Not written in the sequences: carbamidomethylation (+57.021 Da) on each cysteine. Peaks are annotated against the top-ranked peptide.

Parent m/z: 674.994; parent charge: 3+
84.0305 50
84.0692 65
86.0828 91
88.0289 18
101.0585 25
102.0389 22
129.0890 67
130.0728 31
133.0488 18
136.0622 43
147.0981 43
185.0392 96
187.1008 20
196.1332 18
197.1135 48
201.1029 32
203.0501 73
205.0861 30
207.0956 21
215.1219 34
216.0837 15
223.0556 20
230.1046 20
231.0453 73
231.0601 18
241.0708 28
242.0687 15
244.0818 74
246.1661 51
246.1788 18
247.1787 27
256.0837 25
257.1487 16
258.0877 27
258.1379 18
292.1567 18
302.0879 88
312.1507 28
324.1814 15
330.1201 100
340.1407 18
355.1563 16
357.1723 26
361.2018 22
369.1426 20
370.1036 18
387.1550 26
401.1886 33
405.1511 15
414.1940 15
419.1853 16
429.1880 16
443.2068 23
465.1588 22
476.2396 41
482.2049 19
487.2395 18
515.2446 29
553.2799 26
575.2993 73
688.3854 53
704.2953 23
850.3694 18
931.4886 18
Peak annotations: 246.1788 [y2], 361.2018 [y3], 476.2396 [y4], 575.2993 [y5], 688.3854 [y6], 931.4886 [y8], 231.0601 [b2], 465.1588 [b4], 850.3694 [b7], 230.1046 [y4-NH3++], 704.2953 [b6-NH3]
Call: N(+0.98)DAYKQEELDQIVDDVK
Est. probability: 95%
Mods: deamidation on N1; Theoretical neutral mass: 2021.9429 Da; Bond coverage: 9 of 16; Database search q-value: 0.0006; Source protein: L-lactate dehydrogenase (ldh, P13714); Residues: 203-219; Species: Bacillus subtilis; Observed mass: 2021.960 Da

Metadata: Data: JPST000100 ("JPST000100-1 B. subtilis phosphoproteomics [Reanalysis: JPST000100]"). Species of origin: Bacillus subtilis. Sample details: extract: phosphopeptide enrichment. Cleaved with trypsin. Spectra from TripleTOF 5600.